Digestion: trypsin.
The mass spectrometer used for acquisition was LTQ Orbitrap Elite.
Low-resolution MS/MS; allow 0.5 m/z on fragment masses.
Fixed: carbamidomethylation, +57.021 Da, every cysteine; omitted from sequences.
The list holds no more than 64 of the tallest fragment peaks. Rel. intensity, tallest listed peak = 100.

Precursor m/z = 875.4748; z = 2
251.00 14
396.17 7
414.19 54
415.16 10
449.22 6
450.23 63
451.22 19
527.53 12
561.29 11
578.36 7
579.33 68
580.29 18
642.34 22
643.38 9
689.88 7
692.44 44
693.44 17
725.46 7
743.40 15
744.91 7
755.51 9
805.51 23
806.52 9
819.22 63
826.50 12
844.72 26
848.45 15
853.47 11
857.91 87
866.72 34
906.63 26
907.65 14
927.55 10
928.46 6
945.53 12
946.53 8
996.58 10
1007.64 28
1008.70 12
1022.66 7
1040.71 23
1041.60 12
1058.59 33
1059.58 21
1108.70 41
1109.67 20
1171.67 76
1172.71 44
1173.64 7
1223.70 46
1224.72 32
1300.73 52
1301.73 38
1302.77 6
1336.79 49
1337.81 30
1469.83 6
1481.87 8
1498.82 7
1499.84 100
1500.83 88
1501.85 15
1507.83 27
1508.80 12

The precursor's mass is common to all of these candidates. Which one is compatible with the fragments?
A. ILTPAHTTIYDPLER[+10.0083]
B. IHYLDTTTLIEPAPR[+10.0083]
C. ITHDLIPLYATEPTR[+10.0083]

IHYLDTTTLIEPAPR[+10.0083], choice B. Ion types: b and y; matched: 1 for A, 21 for B and 5 for C.

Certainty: 99%
Fragment assignments: 396.17 is b_3-H2O; 414.19 is b_3; 415.16 is b_3 M+1; 450.23 is y_4; 451.22 is y_4 M+1; 527.53 is b_4; 561.29 is y_5-H2O; 579.33 is y_5; 580.29 is y_5 M+1; 642.34 is b_5; 643.38 is b_5 M+1; 692.44 is y_6; 693.44 is y_6 M+1; 725.46 is b_6-H2O; 743.40 is b_6; 805.51 is y_7; 806.52 is y_7 M+1; 819.22 is y_14^2+; 826.50 is b_7-H2O; 866.72 is parent-H2O^2+; 906.63 is y_8; 907.65 is y_8 M+1; 927.55 is b_8-H2O; 928.46 is b_8-H2O M+1; 945.53 is b_8; 946.53 is b_8 M+1; 1007.64 is y_9; 1008.70 is y_9 M+1; 1058.59 is b_9; 1059.58 is b_9 M+1; 1108.70 is y_10; 1109.67 is y_10 M+1; 1171.67 is b_10; 1172.71 is b_10 M+1; 1223.70 is y_11; 1224.72 is y_11 M+1; 1300.73 is b_11; 1301.73 is b_11 M+1; 1336.79 is y_12; 1337.81 is y_12 M+1; 1481.87 is y_13-H2O; 1499.84 is y_13; 1500.83 is y_13 M+1